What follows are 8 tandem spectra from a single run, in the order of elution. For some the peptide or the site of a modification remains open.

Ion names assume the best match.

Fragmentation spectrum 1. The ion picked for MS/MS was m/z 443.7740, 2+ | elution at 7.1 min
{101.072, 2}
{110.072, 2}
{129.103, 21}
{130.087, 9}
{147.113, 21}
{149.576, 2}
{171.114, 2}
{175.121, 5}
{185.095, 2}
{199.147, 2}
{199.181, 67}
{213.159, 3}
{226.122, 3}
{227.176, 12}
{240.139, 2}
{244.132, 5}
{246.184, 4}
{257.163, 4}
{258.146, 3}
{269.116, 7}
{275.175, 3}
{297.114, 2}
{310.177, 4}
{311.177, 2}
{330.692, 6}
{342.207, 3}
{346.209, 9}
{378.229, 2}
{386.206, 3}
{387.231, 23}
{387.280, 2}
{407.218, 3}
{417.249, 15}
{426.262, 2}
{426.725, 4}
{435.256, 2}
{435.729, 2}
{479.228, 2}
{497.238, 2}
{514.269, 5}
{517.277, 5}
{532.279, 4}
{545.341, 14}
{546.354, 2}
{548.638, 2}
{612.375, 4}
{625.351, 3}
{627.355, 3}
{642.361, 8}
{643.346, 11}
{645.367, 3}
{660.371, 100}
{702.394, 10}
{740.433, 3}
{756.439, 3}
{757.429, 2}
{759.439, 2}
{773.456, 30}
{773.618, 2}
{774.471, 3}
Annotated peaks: 101.072 immonium Q, 129.103 y1-H2O, 130.087 y1-NH3, 147.113 y1, 199.181 a2, 227.176 b2, 244.132 int DK, 257.163 y2-H2O, 258.146 y2-NH3, 275.175 y2, 330.692 y6++, 342.207 b3, 346.209 y3, 378.229 y7-H2O++, 386.206 int DKAA, 387.231 y7++, 417.249 y4, 435.256 parent-NH3++, 545.341 y5, 612.375 b6, 642.361 y6-H2O, 643.346 y6-NH3, 660.371 y6, 740.433 b7, 773.456 y7
Proposed peptide: LIDKAAQK (almost certain, 99%)
Theoretical neutral mass: 885.5284 Da
Error: +5.7 ppm
From protein: Glutamine synthetase, type I (glnA, Q725N2)
Precursor neutral mass: 885.533 Da
Order not fixed by the main ion series: none

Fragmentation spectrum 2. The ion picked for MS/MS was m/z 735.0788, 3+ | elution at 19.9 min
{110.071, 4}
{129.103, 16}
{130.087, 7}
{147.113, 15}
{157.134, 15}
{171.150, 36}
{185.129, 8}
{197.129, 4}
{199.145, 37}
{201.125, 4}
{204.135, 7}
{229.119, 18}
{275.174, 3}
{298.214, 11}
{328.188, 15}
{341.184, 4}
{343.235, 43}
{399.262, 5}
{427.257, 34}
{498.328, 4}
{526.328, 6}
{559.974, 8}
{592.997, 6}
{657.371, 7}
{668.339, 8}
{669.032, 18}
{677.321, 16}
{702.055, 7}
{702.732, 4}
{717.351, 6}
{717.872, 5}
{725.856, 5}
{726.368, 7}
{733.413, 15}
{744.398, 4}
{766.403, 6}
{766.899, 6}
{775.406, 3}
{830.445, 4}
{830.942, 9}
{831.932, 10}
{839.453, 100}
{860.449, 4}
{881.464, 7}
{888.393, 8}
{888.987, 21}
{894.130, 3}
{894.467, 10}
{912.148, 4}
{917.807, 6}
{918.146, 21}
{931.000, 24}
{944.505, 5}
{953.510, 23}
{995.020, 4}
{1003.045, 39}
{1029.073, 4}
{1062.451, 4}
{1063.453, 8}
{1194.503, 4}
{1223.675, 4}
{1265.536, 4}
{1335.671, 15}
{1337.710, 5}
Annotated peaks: 129.103 y1-H2O, 130.087 y1-NH3, 147.113 y1, 171.150 a2, 197.129 int VP, 199.145 b2, 201.125 int VE-CO, 229.119 int VE, 298.214 b3, 328.188 int VVE, 341.184 int PDK, 343.235 y3, 399.262 a4, 427.257 b4, 498.328 a5, 526.328 b5, 669.032 y18+++, 702.055 y19+++, 733.413 y13++, 830.445 y15-H2O++, 830.942 y15-NH3++, 839.453 y15++, 888.987 y16++, 931.000 b17++, 944.505 y17-H2O++, 953.510 y17++, 1003.045 y18++, 1223.675 y11
Proposed peptide: VVVEVPDKNGPIVRENDPVK (highly likely, 90%)
Theoretical neutral mass: 2202.2008 Da
Error: +6.2 ppm
From protein: A-type ATP synthase subunit F (atpF, Q6LYE8)
Precursor neutral mass: 2202.215 Da
Order not fixed by the main ion series: P6-D7, K8-N9, G10-D17, P18-V19

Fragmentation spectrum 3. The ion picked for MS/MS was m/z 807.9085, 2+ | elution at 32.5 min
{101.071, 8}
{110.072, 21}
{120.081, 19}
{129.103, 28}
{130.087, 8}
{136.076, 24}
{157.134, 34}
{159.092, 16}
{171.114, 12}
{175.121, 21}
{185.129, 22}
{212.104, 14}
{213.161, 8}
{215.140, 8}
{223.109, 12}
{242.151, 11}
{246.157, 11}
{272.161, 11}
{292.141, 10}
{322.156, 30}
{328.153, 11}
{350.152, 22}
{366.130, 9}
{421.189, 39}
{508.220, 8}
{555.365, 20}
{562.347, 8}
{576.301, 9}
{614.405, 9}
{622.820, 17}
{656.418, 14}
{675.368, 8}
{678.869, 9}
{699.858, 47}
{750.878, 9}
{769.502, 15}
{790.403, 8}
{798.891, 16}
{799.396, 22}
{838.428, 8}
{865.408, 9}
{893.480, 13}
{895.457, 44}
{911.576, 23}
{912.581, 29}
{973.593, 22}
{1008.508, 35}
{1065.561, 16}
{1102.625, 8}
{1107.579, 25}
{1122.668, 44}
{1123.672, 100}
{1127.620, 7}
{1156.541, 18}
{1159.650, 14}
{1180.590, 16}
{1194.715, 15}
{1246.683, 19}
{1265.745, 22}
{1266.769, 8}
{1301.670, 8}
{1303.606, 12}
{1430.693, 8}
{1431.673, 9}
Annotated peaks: 129.103 y1-H2O, 130.087 y1-NH3, 136.076 immonium Y, 157.134 a2, 185.129 b2, 272.161 b3, 366.130 int SYD, 576.301 y5, 675.368 y6, 799.396 parent-NH3++, 838.428 y7, 895.457 y8, 1065.561 y10, 1180.590 y11, 1430.693 y13
Proposed peptide: AISYDGIGYVNDTVK (almost certain, 99%)
Theoretical neutral mass: 1613.7937 Da
Error: +5.4 ppm
From protein: Phosphate-binding protein (pstS, Q728X5)
Precursor neutral mass: 1613.802 Da
Order not fixed by the main ion series: A1-I2, G6-I7, N11-K15
Another precursor seems to contribute: WYAAPNPTVGAVLVR [z=2] - 175.121 y1, 350.152 b2, 421.189 b3, 614.405 y6, 911.576 y9, 1122.668 y11

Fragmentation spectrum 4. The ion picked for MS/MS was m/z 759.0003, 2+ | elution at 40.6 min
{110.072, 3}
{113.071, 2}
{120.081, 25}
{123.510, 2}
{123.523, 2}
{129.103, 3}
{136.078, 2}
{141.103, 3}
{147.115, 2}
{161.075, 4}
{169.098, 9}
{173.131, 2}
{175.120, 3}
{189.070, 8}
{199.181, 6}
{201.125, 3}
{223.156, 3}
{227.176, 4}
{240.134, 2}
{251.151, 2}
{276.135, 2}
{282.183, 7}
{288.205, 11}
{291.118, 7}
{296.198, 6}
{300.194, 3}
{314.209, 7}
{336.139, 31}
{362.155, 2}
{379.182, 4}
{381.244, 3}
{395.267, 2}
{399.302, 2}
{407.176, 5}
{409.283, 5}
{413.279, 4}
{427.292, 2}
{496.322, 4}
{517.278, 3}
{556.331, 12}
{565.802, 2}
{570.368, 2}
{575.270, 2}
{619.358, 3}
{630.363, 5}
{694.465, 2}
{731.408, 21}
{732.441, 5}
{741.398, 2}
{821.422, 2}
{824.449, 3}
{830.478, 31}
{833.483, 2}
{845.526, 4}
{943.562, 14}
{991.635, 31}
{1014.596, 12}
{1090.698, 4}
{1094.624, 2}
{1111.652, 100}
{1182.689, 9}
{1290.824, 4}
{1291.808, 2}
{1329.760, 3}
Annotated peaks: 110.072 immonium H, 129.103 y1-H2O, 147.115 y1, 199.181 a2, 227.176 b2, 296.198 b3-H2O, 314.209 b3, 399.302 a4, 409.283 b4-H2O, 427.292 b4, 496.322 y9++, 694.465 y6, 991.635 y9, 1090.698 y10, 1290.824 y12
Proposed peptide: LLSLVPSIHIALLK (highly likely, 90%)
Theoretical neutral mass: 1515.9752 Da
Error: +7.1 ppm
From protein: LUD domain-containing protein (DVU_1781, Q72B57)
Precursor neutral mass: 1515.986 Da
Order not fixed by the main ion series: P6-I8, H9-L13
Another precursor seems to contribute: GMFAPAIVTINDLR [z=2] - 175.120 y1, 189.070 b2, 288.205 y2, 336.139 b3, 407.176 b4, 517.278 y4, 575.270 b6, 630.363 y5, 731.408 y6, 830.478 y7, 943.562 y8, 1014.596 y9, 1111.652 y10, 1182.689 y11, 1329.760 y12

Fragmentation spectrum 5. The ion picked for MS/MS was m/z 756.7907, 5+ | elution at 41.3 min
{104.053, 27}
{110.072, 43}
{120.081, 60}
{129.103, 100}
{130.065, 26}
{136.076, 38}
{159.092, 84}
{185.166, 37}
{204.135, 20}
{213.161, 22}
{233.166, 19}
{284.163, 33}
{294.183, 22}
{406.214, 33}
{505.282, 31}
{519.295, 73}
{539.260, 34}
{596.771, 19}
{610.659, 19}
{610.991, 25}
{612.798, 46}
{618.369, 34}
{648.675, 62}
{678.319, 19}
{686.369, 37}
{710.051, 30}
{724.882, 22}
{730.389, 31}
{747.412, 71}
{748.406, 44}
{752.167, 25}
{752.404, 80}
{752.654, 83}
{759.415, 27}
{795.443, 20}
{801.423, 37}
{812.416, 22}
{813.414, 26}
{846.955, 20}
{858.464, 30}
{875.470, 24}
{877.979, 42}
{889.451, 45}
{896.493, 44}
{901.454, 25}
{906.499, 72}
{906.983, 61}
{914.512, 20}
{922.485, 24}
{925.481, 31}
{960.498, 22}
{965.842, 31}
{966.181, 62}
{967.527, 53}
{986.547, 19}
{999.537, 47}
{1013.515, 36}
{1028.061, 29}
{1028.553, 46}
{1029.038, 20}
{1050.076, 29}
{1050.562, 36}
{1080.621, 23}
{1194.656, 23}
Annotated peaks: 104.053 immonium M, 120.081 immonium F, 129.103 y1-H2O, 136.076 immonium Y, 159.092 immonium W, 204.135 y2, 284.163 b3-H2O, 406.214 y4, 505.282 y5, 618.369 y6, 730.389 y7-NH3, 747.412 y7, 875.470 y8, 1013.515 b18++
Proposed peptide: STIVMYWNKEAFKAAGLDPDKAPANWQELVAMGK (about even, 60%)
Precursor neutral mass: 3778.917 Da
Another precursor seems to contribute: KPEDVDKLTWGPLNVHNLATYLPQFK [z=4] - 294.183 y2, 519.295 y4, 795.443 y6, 812.416 b7, 896.493 y7, 967.527 y8, 1080.621 y9, 1194.656 y10

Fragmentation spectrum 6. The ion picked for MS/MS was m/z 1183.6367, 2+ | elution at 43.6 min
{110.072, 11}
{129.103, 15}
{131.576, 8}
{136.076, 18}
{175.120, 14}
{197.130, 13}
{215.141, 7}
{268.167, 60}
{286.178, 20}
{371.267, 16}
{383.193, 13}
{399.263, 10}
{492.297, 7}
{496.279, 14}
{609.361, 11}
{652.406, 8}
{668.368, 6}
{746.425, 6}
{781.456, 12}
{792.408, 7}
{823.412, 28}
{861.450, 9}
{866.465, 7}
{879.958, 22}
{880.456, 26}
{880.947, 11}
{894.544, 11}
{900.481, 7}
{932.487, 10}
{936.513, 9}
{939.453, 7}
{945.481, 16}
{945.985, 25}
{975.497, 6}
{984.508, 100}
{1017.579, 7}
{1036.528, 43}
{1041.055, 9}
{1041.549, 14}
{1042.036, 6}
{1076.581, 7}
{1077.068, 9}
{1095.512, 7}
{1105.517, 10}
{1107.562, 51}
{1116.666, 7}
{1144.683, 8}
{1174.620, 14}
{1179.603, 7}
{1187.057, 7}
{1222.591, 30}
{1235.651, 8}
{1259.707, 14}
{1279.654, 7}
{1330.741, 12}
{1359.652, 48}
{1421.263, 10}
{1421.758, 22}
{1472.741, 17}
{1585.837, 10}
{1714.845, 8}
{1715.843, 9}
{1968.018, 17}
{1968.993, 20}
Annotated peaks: 110.072 immonium H, 175.120 y1, 197.130 b2-H2O, 215.141 b2, 268.167 b3-H2O, 286.178 b3, 371.267 a4, 383.193 int PGVE, 399.263 b4, 492.297 y4, 496.279 int PGVEL, 609.361 int PGVELL, 652.406 b7, 781.456 b8, 792.408 y7, 894.544 b9, 975.497 y18-H2O++, 984.508 y18++, 1036.528 y9, 1041.055 y19++, 1041.549 y19++ iso1, 1076.581 y20++, 1107.562 y10, 1144.683 b11, 1174.620 parent-H2O++, 1222.591 y11, 1259.707 b12, 1330.741 b13, 1359.652 y12, 1472.741 y13, 1585.837 y14, 1714.845 y15, 1715.843 y15 iso1, 1968.018 y18
Proposed peptide: LTALPGVELLHDAPFGNEFAVR (almost certain, 99%)
Theoretical neutral mass: 2365.2430 Da
Error: +6.7 ppm
From protein: Probable glycine dehydrogenase (decarboxylating) subunit 1 (gcvPA, Q72C59)
Precursor neutral mass: 2365.259 Da
Order not fixed by the main ion series: L1-T2, P5-V7, P14-F15, G16-E18, F19-V21

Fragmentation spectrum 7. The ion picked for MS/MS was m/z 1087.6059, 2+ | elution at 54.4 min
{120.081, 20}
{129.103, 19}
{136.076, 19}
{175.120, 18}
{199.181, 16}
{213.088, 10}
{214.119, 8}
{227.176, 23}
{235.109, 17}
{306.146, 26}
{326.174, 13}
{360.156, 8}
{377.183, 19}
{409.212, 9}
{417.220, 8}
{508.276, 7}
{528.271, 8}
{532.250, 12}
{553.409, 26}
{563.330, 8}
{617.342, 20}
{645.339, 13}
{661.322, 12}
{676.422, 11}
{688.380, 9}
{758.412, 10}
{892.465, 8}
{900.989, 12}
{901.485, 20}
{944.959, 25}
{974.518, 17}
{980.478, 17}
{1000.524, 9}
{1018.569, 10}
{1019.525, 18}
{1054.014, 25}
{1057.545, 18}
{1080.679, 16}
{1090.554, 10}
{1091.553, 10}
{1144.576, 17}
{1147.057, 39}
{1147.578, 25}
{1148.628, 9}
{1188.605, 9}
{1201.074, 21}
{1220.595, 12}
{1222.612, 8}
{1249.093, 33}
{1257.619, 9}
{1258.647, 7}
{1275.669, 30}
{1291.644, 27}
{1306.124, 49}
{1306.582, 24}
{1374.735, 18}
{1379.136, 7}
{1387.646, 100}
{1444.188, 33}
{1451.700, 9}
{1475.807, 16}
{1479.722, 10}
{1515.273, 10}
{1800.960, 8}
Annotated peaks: 120.081 immonium F, 175.120 y1, 199.181 a2, 227.176 b2, 563.330 y5, 676.422 y6, 892.465 y16-NH3++, 900.989 y16++, 901.485 y16++ iso1, 974.518 y17++, 1018.569 y9, 1258.647 y11-NH3, 1275.669 y11, 1374.735 y12, 1475.807 y13, 1800.960 y16
Proposed peptide: LIFPDLTVQENLDLGAFLR (almost certain, 99%)
Theoretical neutral mass: 2173.1783 Da
Error: +8.7 ppm
From protein: High-affinity branched-chain amino acid ABC transporter ATP-binding protein (DVU_0551, Q72EM6)
Precursor neutral mass: 2173.197 Da
Order not fixed by the main ion series: P4-L6, Q9-E10, N11-D13, G15-L18
Another precursor seems to contribute: KVVLIPDTTLPYTALDMVFSGGNALLDQNR [z=3] - 417.220 y3, 532.250 y4, 553.409 b5, 1000.524 y9, 1057.545 y10, 1144.576 y11, 1291.644 y12

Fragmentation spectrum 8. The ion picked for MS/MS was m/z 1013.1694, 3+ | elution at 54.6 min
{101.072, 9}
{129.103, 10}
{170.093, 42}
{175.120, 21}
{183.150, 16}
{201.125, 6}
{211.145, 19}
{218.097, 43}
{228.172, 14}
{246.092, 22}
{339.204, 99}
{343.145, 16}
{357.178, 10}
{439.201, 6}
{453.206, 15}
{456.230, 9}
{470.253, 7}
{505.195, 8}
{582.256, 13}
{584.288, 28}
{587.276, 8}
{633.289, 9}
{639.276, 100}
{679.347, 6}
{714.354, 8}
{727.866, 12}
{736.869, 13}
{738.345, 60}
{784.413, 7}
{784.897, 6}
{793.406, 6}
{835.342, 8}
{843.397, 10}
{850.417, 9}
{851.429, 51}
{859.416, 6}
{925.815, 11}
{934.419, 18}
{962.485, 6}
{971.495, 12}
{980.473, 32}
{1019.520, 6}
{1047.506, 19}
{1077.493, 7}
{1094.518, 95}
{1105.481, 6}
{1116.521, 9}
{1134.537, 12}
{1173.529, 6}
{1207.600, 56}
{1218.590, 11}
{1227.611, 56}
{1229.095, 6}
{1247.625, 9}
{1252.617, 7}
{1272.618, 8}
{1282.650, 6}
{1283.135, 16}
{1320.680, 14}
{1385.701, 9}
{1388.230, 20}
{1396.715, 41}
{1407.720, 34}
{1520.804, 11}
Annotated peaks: 101.072 immonium Q, 175.120 y1, 183.150 int PL-CO, 201.125 int IS, 211.145 int PL, 218.097 a2, 246.092 b2, 339.204 int PLQ, 343.145 b3, 357.178 int LNE, 439.201 b4-NH3, 453.206 y3, 456.230 b4, 505.195 int PDYE, 582.256 y4, 584.288 b5, 633.289 int PDYEK, 639.276 y5, 714.354 int PLQPDY, 738.345 y6, 851.429 y7, 859.416 b15++, 980.473 y8, 1077.493 y9-NH3, 1094.518 y9, 1207.600 y10, 1227.611 y21++, 1283.135 y22-NH3++, 1320.680 y11, 1396.715 y24++, 1407.720 y12, 1520.804 y13
Proposed peptide: NMPLQPDYEKSDVISILNELVGEYDR (almost certain, 99%)
Theoretical neutral mass: 3036.4750 Da
Error: +3.7 ppm
From protein: CDC48 cell division cycle protein family member (MMP0176, Q6M0U2)
Precursor neutral mass: 3036.486 Da
Order not fixed by the main ion series: N1-M2, P6-V13, Y24-D25

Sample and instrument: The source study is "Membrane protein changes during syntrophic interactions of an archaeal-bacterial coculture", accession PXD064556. The study covers Nitratidesulfovibrio vulgaris str. Hildenborough and Methanococcus maripaludis S2. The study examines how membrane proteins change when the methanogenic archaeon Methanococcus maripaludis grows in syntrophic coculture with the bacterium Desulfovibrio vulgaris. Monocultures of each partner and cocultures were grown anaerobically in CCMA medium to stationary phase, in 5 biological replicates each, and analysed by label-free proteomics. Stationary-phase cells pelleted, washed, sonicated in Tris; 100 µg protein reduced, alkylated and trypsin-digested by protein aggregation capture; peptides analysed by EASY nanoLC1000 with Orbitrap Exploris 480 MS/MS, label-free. Enzymatic digestion was performed using trypsin. Acquisition: HCD on Orbitrap Exploris 480.